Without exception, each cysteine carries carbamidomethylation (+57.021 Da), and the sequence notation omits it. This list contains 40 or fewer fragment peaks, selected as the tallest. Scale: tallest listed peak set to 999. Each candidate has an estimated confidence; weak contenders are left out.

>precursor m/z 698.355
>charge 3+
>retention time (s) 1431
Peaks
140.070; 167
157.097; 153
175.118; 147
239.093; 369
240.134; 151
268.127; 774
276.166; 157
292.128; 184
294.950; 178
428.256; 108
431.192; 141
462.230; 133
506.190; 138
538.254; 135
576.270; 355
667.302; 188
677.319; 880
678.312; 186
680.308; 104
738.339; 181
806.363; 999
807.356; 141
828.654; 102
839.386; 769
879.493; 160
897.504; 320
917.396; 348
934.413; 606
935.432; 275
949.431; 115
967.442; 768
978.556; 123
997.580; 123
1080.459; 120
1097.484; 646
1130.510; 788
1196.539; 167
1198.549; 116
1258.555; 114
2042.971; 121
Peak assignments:
y1: 175.118
y2: 276.166
y4: 462.230
y5: 576.270
y6: 677.319
y7: 806.363
y8: 934.413
y9: 1097.484
y10: 1196.539
b9: 897.504
y8-NH3: 917.396
y9-NH3: 1080.459
b9-H2O: 879.493
b10-H2O: 978.556
internal YQ: 292.128
Shortlist:
1. [+42.0106]-LGAELGKSVVYQETNGETR, 95%
Matched intensity: 45%
Backbone bonds with an ion: 9 of 18
Species: Homo sapiens
Order not fixed by the main ion series: L1-V9, G16-E17

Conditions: Taxonomy: Homo sapiens. A COFRADIC protocol is applied to enrich ubiquitinated peptides from a native human Jurkat cell lysate and map endogenous ubiquitination sites without tagged ubiquitin or remnant antibodies. A single lysate was processed and its COFRADIC fractions were analysed separately by LC-MS/MS. Digestion protease: trypsin. Fragmentation was done with HCD.